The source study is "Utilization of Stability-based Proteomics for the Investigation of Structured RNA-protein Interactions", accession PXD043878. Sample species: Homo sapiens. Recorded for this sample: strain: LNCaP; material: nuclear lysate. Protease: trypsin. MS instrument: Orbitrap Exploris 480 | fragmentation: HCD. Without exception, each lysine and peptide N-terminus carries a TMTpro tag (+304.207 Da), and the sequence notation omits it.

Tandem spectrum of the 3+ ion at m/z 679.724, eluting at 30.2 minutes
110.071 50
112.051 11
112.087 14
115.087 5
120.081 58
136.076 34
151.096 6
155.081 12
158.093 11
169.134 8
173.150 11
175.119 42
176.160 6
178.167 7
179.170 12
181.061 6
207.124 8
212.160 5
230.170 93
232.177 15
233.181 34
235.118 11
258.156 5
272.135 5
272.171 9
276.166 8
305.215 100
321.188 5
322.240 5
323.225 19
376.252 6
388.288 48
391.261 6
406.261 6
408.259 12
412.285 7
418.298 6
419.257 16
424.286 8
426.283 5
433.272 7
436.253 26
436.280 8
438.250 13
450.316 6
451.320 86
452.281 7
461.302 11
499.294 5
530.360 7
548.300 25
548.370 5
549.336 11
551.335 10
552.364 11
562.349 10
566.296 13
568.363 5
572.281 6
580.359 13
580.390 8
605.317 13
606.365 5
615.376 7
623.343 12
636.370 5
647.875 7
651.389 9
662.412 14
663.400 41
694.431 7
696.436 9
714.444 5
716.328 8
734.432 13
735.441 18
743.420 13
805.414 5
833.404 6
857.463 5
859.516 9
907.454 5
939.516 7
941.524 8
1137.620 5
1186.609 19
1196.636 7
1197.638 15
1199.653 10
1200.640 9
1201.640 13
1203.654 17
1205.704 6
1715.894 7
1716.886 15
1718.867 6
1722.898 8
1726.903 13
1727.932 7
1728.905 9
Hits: {"NKPTMNYEK": "fairly confident"}
Modified residues: only the fixed ones
Theoretical neutral mass: 2036.1546 Da
Share of listed intensity explained: 22%
Backbone bonds with an ion: 6 of 8
From protein: GA-binding protein alpha chain (GABPA, Q06546)
Protein positions: 365-373
Protein's organism: Homo sapiens
Precursor neutral mass: 2036.150 Da
Annotated peaks:
136.076	immonium Y
305.215	tag ion
391.261	a1
419.257	b1
426.283	b2^2
451.320	y1
562.349	y2-18
580.359	y2
647.875	b6^2
743.420	y3
857.463	y4
1186.609	y7